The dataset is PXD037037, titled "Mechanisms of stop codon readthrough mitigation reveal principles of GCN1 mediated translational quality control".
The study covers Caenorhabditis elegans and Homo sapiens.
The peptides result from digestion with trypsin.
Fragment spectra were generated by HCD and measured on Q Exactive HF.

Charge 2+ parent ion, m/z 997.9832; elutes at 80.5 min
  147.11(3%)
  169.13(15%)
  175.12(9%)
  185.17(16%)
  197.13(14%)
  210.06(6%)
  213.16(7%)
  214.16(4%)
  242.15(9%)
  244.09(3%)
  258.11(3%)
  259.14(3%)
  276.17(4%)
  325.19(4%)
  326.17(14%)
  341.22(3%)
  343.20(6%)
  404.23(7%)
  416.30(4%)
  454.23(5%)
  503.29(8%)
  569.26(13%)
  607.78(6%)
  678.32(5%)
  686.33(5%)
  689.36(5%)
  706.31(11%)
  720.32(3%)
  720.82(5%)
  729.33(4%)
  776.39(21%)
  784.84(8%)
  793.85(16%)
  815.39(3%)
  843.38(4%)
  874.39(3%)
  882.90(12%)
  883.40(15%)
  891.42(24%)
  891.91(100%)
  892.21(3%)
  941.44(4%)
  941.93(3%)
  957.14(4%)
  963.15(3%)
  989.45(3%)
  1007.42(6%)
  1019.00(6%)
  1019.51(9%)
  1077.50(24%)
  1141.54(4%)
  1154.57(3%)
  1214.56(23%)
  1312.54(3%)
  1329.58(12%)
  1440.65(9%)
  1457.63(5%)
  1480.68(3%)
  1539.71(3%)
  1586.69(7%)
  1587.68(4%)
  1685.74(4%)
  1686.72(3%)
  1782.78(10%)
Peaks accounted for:
175.12,y1 +R
276.17,y2 +T
404.23,y3 +Q
503.29,y4 +V
689.36,y6 +GE
776.39,y7 +S
891.42,y8 +D
1077.50,y9 +W
1214.56,y10 +H
607.78,y10^2
1329.58,y11 +D
1457.63,y12 +Q
729.33,y12^2
1586.69,y13 +E
793.85,y13^2
1685.74,y14 +V
843.38,y14^2
1782.78,y15 +P
891.91,y15^2
941.44,y16^2 +V
213.16,b2 +LV
259.14,y2-NH3
874.39,y8-NH3
1312.54,y11-NH3
720.32,y12-H2O^2
720.82,y12-NH3^2
784.84,y13-H2O^2
882.90,y15-H2O^2
883.40,y15-NH3^2
185.17,a2
169.13,int(VP-CO)
197.13,int(VP)
244.09,int(QD)
258.11,int(EQ)
326.17,int(PVE)
454.23,int(PVEQ)
569.26,int(PVEQD)
706.31,int(PVEQDH)
Suggested sequence: LVPVEQDHWDSGEVQTR - 99%
Formula: C86H131N25O30
Calculated monoisotopic mass: 1993.9494 Da
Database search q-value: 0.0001
Order not fixed by the main ion series: G12-E13